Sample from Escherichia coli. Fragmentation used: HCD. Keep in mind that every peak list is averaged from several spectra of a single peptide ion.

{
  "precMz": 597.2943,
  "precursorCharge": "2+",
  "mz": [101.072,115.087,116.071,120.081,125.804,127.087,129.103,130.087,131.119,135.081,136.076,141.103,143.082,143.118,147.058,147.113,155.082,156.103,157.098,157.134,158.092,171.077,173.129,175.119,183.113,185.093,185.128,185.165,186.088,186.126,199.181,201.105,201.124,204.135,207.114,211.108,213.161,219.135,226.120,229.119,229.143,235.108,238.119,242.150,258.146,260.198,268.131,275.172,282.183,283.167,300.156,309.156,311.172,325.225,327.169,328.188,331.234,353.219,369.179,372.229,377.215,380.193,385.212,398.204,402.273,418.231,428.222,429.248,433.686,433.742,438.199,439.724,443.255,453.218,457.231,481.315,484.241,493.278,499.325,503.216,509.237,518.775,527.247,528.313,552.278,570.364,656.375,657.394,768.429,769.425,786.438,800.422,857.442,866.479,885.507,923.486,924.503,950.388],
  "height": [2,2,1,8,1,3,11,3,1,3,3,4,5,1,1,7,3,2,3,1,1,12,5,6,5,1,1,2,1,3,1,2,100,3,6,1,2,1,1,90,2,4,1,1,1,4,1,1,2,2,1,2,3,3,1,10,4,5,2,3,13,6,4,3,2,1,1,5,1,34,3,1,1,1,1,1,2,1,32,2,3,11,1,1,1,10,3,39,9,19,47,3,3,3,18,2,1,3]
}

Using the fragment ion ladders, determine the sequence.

The precursor at m/z 597.2943 with charge 2+ has a neutral mass of 1192.574 Da.

With water plus a proton (19.018) as the starting point, the y ladder from the C-terminus reads:
y1 147.113: +128.095 = K
y2 260.198: +113.085 = L/I
y3 331.234: +71.036 = A
y4 402.273: +71.039 = A
y5 499.325: +97.052 = P
y6 570.364: +71.039 = A
y7 657.394: +87.030 = S
Going from the last y ion to the whole peptide (MH+): 536.19 = an unread stretch

The b ions, taken from the N-terminus, build up from a proton (1.007):
b2 229.119: +228.112 = possibly D + L/I, or E + V, or M + P (order not shown)
b3 328.188: +99.069 = V

b 328.188 plus y 657.394 differs from the neutral mass plus two protons by 209.01 = E(+79.97)

The steps fix <gap 228.112>VE(+79.97)SAPAALK, where a mass stands for residues that they leave open. Any L could be I.

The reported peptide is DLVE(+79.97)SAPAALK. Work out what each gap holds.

Gap 228.112 -> DL (228.111)
Its calculated mass is 1192.574 Da, and the precursor gives 1192.574.

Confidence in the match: firm, 99%
Interpreted peaks: internal AA-CO 115.09, y1-H2O 129.10, y1-NH3 130.09, internal AA 143.08, y1 147.11, internal AL-CO 157.13, internal AL 185.13, internal LV-CO 185.17, a2 201.12, b2-H2O 211.11, internal LV 213.16, b2 229.12, y2 260.20, internal APAA 311.17, internal SAPA 327.17, b3 328.19, y3 331.23, internal PAAL 353.22, y4 402.27, y5 499.33, y6 570.36, y7 657.39